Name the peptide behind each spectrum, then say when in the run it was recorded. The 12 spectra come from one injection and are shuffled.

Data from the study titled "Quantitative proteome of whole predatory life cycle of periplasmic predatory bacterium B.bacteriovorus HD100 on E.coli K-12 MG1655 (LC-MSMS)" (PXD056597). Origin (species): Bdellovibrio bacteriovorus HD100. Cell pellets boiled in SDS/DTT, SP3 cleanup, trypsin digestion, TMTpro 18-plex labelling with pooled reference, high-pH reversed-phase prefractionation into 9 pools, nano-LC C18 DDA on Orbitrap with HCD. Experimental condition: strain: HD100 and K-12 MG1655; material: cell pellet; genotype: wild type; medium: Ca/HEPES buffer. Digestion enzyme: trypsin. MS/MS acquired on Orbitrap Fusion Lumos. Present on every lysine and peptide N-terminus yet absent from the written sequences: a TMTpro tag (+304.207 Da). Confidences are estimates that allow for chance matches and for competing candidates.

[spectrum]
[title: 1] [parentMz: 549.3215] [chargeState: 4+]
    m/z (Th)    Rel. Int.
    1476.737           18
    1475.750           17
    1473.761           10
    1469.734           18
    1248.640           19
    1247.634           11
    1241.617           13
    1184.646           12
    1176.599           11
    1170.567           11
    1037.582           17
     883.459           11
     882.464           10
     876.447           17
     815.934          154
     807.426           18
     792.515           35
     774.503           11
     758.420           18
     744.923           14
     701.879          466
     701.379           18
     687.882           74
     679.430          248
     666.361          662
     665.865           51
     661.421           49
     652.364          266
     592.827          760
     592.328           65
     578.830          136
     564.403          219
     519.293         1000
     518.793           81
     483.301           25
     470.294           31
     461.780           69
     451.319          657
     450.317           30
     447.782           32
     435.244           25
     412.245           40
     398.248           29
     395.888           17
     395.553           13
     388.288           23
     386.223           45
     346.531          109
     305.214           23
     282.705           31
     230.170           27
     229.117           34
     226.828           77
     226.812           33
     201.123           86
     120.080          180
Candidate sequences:
#1 RPQHVDFFALDLK - high
Peaks accounted for:
- 451.319: y1
- 564.403: y2
- 282.705: y2(2+)
- 679.430: y3
- 792.515: y4
- 412.245: b4(2+)
- 461.780: b5(2+)
- 1037.582: b6
- 519.293: b6(2+)
- 346.531: b6(3+)
- 1184.646: b7
- 592.827: b7(2+)
- 395.553: b7(3+)
- 666.361: b8(2+)
- 701.879: b9(2+)
- 758.420: b10(2+)
- 815.934: b11(2+)
- 661.421: y3-H2O
- 774.503: y4-H2O
- 807.426: b11-NH3(2+)
- 201.123: LD-CO internal
- 229.117: LD internal
- 120.080: F immonium
- 305.214: whole tag
- 395.888: b7(3+) isotope
Elution time: 76.7 minutes

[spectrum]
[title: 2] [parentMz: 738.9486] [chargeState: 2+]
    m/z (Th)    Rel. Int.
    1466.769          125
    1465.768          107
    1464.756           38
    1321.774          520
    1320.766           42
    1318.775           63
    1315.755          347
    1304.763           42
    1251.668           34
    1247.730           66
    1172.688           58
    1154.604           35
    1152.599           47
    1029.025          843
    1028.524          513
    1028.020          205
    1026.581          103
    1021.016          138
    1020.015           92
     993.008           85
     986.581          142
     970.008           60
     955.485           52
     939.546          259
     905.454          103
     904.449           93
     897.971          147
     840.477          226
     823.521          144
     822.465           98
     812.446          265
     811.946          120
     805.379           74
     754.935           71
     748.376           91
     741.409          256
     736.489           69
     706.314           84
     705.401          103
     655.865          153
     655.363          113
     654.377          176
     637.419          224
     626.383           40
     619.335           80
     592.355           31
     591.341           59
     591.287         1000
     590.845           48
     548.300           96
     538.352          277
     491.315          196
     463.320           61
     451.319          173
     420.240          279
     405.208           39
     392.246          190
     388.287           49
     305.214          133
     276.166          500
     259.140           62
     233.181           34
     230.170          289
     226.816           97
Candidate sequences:
#1 SVYSVVSK - high
Peaks accounted for:
- 451.319: y1
- 538.352: y2
- 637.419: y3
- 736.489: y4
- 823.521: y5
- 986.581: y6
- 392.246: b1
- 491.315: b2
- 654.377: b3
- 741.409: b4
- 840.477: b5
- 939.546: b6
- 1026.581: b7
- 822.465: b5-H2O
- 463.320: a2
- 626.383: a3
- 305.214: whole tag
Further peaks fit a co-eluting peptide: DQAEKEVVDWETR, 3+, precursor 738.39. Ions: y2 276.166, y3 405.208, b2 548.300, y4 591.287, b3 619.335, y5 706.314, b4 748.376, y6 805.379, y7 904.449
Elution time: 60.3 minutes

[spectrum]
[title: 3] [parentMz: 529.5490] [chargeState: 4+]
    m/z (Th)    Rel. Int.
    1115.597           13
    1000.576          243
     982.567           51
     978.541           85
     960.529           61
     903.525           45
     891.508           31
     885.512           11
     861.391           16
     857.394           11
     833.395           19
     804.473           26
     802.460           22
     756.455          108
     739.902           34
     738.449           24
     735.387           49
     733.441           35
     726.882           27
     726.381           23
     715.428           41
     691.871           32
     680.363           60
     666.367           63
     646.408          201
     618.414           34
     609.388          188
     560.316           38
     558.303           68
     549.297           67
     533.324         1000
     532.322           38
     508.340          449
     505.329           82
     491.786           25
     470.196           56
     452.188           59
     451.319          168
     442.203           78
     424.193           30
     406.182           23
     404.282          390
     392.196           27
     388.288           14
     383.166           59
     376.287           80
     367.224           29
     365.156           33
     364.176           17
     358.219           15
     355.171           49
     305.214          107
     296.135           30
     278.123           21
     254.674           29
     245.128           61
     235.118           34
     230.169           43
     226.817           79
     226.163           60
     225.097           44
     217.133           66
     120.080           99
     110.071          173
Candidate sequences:
#1 VEISSASHPFFTGK - high
Peaks accounted for:
- 451.319: y1
- 226.163: y1(2+)
- 508.340: y2
- 254.674: y2(2+)
- 609.388: y3
- 756.455: y4
- 903.525: y5
- 1000.576: y6
- 691.871: y10(2+)
- 735.387: y11(2+)
- 404.282: b1
- 533.324: b2
- 646.408: b3
- 733.441: b4
- 891.508: b6
- 978.541: b7
- 1115.597: b8
- 558.303: b8(2+)
- 680.363: b10(2+)
- 738.449: y4-H2O
- 885.512: y5-H2O
- 982.567: y6-H2O
- 491.786: y6-H2O(2+)
- 560.316: y7-H2O(2+)
- 726.381: y11-H2O(2+)
- 715.428: b4-H2O
- 802.460: b5-H2O
- 960.529: b7-H2O
- 549.297: b8-H2O(2+)
- 376.287: a1
- 505.329: a2
- 618.414: a3
- 217.133: PF-CO internal
- 225.097: SH internal
- 235.118: HP internal
- 245.128: PF internal
- 278.123: ASH-H2O internal
- 296.135: ASH internal
- 383.166: SASH internal
- 392.196: PFF internal
- 110.071: H immonium
- 120.080: F immonium
- 305.214: whole tag
- 726.882: y11-H2O(2+) isotope
Elution time: 68.4 minutes

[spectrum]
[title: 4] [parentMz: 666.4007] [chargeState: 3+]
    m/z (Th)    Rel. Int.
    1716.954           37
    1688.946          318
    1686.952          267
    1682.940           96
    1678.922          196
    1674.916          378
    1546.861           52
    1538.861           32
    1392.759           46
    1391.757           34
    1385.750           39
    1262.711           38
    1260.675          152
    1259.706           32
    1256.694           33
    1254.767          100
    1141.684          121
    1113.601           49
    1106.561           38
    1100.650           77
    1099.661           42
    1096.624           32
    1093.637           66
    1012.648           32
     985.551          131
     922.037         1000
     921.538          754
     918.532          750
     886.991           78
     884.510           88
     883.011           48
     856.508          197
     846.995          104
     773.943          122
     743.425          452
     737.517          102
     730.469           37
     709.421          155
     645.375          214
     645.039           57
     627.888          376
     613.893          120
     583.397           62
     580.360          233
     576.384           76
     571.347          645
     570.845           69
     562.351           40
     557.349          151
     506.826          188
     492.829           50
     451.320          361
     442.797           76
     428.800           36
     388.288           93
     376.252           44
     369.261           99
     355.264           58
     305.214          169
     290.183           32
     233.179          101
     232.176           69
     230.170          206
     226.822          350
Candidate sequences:
#1 KFQEIYEK - high
Peaks accounted for:
- 451.320: y1
- 580.360: y2
- 743.425: y3
- 856.508: y4
- 985.551: y5
- 1113.601: y6
- 1260.675: y7
- 737.517: b1
- 369.261: b1(2+)
- 442.797: b2(2+)
- 1012.648: b3
- 506.826: b3(2+)
- 1141.684: b4
- 571.347: b4(2+)
- 1254.767: b5
- 627.888: b5(2+)
- 709.421: b6(2+)
- 1546.861: b7
- 773.943: b7(2+)
- 562.351: y2-H2O
- 305.214: whole tag
Elution time: 62.0 minutes

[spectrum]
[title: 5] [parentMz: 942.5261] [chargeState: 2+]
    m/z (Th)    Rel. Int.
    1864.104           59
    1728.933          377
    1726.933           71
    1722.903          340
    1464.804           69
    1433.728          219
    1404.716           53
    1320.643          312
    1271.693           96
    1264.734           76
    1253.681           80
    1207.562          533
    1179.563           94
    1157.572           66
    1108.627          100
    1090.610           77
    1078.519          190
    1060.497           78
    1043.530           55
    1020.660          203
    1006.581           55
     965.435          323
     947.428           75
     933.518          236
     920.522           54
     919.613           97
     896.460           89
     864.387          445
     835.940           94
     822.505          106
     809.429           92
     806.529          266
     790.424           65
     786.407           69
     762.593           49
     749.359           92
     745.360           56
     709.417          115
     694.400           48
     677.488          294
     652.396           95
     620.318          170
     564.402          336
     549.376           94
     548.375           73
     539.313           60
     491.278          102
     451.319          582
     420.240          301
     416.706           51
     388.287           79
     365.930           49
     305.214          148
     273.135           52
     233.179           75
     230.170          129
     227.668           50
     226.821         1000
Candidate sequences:
#1 DAEEDTIEILK - high
Peaks accounted for:
- 451.319: y1
- 564.402: y2
- 677.488: y3
- 806.529: y4
- 919.613: y5
- 1020.660: y6
- 1264.734: y8
- 1464.804: y10
- 420.240: b1
- 491.278: b2
- 620.318: b3
- 749.359: b4
- 864.387: b5
- 965.435: b6
- 1078.519: b7
- 1207.562: b8
- 1320.643: b9
- 1433.728: b10
- 947.428: b6-H2O
- 1179.563: a8
- 933.518: prec-H2O(2+)
- 305.214: whole tag
Further peaks fit a co-eluting peptide: AYLGLQGTYHYVNFSDENK, 3+, precursor 943.16. Ions: b2 539.313, b3 652.396, y3 694.400, b4 709.417, y4 809.429, b5 822.505, y5 896.460, y6 1043.530, b8 1108.627, y7 1157.572, b9 1271.693
Elution time: 74.2 minutes

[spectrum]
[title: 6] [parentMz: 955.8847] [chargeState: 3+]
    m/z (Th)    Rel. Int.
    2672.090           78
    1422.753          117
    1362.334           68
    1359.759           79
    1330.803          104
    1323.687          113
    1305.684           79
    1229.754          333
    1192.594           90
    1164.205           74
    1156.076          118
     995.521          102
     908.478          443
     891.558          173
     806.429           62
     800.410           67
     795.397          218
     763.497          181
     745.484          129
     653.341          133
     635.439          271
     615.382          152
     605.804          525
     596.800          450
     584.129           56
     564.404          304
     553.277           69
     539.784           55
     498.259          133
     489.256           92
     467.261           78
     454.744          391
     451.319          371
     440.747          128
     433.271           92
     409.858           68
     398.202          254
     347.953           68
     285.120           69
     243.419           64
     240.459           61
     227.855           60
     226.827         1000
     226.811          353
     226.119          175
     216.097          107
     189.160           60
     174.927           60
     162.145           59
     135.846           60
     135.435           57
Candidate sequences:
#1 QTM(+15.99)NLSQSLVITPQLQQAIK - high
Peaks accounted for:
- 451.319: y1
- 564.404: y2
- 635.439: y3
- 763.497: y4
- 891.558: y5
- 1229.754: y8
- 615.382: y8(2+)
- 1330.803: y9
- 433.271: b1
- 795.397: b4
- 908.478: b5
- 995.521: b6
- 1323.687: b9
- 1422.753: b10
- 745.484: y4-H2O
- 1192.594: b8-H2O
- 1305.684: b9-H2O
- 467.261: PQLQ internal
Elution time: 81.1 minutes

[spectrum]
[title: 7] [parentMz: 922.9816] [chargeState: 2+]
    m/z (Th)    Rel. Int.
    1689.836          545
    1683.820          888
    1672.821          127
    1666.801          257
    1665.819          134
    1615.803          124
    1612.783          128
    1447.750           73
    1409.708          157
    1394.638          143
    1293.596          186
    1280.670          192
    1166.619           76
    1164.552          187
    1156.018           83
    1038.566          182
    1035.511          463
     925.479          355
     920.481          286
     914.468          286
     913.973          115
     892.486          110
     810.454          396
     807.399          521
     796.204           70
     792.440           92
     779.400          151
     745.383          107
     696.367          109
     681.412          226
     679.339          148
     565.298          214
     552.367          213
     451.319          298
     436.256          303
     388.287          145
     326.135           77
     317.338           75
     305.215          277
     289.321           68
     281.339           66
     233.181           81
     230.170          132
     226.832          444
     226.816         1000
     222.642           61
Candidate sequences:
#1 MENQIDEETK - high
Peaks accounted for:
- 451.319: y1
- 552.367: y2
- 681.412: y3
- 810.454: y4
- 925.479: y5
- 1038.566: y6
- 1166.619: y7
- 1280.670: y8
- 1409.708: y9
- 436.256: b1
- 565.298: b2
- 679.339: b3
- 807.399: b4
- 920.481: b5
- 1035.511: b6
- 1164.552: b7
- 1293.596: b8
- 1394.638: b9
- 792.440: y4-H2O
- 779.400: a4
- 892.486: a5
- 913.973: prec-H2O(2+)
- 914.468: prec-NH3(2+)
- 305.215: whole tag
Elution time: 51.2 minutes

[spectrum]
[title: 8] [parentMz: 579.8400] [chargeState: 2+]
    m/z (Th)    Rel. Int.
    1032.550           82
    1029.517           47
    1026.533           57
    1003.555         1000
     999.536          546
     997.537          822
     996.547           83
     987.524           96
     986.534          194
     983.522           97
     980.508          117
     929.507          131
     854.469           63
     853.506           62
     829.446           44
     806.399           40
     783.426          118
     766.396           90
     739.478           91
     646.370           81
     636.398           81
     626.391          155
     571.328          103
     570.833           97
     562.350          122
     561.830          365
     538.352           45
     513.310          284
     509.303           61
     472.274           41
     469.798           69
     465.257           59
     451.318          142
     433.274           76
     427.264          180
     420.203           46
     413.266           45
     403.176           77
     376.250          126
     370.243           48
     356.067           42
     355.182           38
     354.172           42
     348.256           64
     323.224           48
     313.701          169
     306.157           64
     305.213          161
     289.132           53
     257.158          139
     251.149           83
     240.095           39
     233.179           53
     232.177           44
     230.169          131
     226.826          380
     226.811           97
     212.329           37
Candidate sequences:
#1 AHLLNMR - high
Peaks accounted for:
- 306.157: y2
- 420.203: y3
- 646.370: y5
- 783.426: y6
- 376.250: b1
- 513.310: b2
- 626.391: b3
- 739.478: b4
- 370.243: b4(2+)
- 427.264: b5(2+)
- 289.132: y2-NH3
- 403.176: y3-NH3
- 766.396: y6-NH3
- 348.256: a1
- 570.833: prec-H2O(2+)
- 571.328: prec-NH3(2+)
- 305.213: whole tag
Elution time: 48.4 minutes

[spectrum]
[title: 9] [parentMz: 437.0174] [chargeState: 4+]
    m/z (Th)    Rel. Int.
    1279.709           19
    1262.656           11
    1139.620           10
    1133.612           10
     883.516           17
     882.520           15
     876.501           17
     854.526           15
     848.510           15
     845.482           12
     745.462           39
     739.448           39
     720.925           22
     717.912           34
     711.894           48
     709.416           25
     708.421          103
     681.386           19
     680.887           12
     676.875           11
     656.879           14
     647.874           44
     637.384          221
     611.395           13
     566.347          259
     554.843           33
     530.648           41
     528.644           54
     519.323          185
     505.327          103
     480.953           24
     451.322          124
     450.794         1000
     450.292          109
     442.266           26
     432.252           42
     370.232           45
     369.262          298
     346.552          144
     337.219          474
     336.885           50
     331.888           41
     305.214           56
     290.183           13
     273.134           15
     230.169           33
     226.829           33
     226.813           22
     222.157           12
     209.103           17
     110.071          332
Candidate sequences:
#1 KYHAADK - high
Peaks accounted for:
- 451.322: y1
- 566.347: y2
- 637.384: y3
- 708.421: y4
- 845.482: y5
- 369.262: b1(2+)
- 450.794: b2(2+)
- 519.323: b3(2+)
- 346.552: b3(3+)
- 554.843: b4(2+)
- 370.232: b4(3+)
- 647.874: b6(2+)
- 432.252: b6(3+)
- 209.103: HA internal
- 110.071: H immonium
- 305.214: whole tag
Elution time: 35.9 minutes

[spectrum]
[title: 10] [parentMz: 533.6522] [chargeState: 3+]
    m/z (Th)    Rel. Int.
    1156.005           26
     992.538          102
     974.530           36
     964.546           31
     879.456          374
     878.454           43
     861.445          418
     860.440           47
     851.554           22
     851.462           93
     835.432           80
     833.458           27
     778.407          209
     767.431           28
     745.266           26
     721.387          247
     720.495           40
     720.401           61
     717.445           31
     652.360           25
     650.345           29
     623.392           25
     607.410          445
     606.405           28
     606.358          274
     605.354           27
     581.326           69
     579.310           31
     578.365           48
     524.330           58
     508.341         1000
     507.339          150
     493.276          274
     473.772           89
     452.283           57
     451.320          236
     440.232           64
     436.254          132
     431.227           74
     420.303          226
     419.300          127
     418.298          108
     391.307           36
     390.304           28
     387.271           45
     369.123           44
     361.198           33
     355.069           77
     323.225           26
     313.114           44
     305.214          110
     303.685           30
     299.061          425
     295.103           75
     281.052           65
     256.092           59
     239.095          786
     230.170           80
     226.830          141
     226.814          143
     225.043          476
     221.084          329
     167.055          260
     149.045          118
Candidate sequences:
#1 MGLDGTLVGK - high
Peaks accounted for:
- 451.320: y1
- 508.341: y2
- 607.410: y3
- 720.495: y4
- 436.254: b1
- 493.276: b2
- 606.358: b3
- 721.387: b4
- 778.407: b5
- 879.456: b6
- 992.538: b7
- 861.445: b6-H2O
- 974.530: b7-H2O
- 578.365: a3
- 851.462: a6
- 964.546: a7
- 305.214: whole tag
Elution time: 71.0 minutes

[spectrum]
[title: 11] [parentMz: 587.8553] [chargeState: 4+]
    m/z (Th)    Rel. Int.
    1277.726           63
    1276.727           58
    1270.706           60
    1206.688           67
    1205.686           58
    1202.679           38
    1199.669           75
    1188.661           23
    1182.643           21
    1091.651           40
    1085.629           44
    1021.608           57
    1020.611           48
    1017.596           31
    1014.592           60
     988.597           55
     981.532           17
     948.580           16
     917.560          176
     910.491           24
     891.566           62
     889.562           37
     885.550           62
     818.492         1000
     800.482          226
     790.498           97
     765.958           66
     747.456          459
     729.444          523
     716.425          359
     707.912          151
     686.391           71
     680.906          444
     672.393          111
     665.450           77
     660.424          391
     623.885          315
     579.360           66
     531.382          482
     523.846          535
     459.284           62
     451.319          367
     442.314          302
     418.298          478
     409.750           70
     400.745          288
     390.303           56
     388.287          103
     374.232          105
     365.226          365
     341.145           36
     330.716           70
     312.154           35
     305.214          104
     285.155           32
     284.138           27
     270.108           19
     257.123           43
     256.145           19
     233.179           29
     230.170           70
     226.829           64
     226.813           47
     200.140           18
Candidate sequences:
#1 LIESAVANAEYKK - high
Peaks accounted for:
- 451.319: y1
- 442.314: y2(2+)
- 523.846: y3(2+)
- 623.885: y5(2+)
- 680.906: y6(2+)
- 716.425: y7(2+)
- 765.958: y8(2+)
- 418.298: b1
- 531.382: b2
- 660.424: b3
- 747.456: b4
- 818.492: b5
- 917.560: b6
- 988.597: b7
- 579.360: y4-H2O(2+)
- 672.393: y6-NH3(2+)
- 707.912: y7-NH3(2+)
- 729.444: b4-H2O
- 800.482: b5-H2O
- 390.303: a1
- 790.498: a5
- 889.562: a6
- 257.123: ANA internal
- 285.155: VAN internal
- 305.214: whole tag
Elution time: 73.3 minutes

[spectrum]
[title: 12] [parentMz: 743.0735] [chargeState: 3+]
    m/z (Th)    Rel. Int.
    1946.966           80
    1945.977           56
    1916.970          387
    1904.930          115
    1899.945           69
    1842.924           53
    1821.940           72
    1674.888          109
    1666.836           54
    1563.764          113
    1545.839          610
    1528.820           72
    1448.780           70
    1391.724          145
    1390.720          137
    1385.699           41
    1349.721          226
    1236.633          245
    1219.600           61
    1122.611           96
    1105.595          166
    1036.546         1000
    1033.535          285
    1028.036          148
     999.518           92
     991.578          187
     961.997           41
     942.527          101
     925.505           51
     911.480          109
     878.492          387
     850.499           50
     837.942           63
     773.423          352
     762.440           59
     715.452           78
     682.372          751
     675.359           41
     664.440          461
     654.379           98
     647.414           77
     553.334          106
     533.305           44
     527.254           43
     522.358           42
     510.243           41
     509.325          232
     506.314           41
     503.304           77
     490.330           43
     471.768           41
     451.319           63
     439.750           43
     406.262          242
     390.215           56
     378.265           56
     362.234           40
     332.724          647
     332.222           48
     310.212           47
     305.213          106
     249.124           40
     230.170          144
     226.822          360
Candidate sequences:
#1 TFEPVIMYYDGKR - high
Peaks accounted for:
- 664.440: y3
- 332.724: y3(2+)
- 942.527: y5
- 471.768: y5(2+)
- 1105.595: y6
- 1236.633: y7
- 1349.721: y8
- 675.359: y8(2+)
- 1448.780: y9
- 1545.839: y10
- 773.423: y10(2+)
- 1674.888: y11
- 837.942: y11(2+)
- 1821.940: y12
- 911.480: y12(2+)
- 406.262: b1
- 553.334: b2
- 682.372: b3
- 878.492: b5
- 991.578: b6
- 1122.611: b7
- 1563.764: b10
- 647.414: y3-NH3
- 762.440: y4-NH3
- 925.505: y5-NH3
- 1219.600: y7-NH3
- 1528.820: y10-NH3
- 378.265: a1
- 654.379: a3
- 850.499: a5
- 310.212: PVI internal
- 490.330: GK internal
- 305.213: whole tag
Elution time: 78.4 minutes